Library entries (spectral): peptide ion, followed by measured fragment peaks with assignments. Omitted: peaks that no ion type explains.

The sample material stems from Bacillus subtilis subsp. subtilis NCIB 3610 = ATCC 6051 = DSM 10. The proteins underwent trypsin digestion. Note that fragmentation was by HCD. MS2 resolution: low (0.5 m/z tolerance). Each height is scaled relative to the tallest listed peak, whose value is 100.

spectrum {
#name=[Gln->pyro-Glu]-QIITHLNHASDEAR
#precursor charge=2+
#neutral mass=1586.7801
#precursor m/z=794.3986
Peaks
246.09(77) "y2"
375.16(43) "y3"
421.24(10) "b4-H2O"
439.23(13) "b4"
558.22(26) "b5-H2O"
576.07(61) "b5"
577.33(37) "y5"
625.87(31) "y11^2"
648.20(37) "y6"
661.34(13) "a6"
689.26(17) "b6"
775.38(10) "a7"
785.60(100) "prec-H2O^2"
803.33(18) "b7"
882.33(17) "y8-NH3"
899.33(80) "y8"
900.37(14) "y8+i"
995.41(9) "y9-NH3"
1012.44(72) "y9"
1013.61(19) "y9+i"
1149.43(18) "y10"
1150.47(9) "y10+i"
}
ID confidence: 99%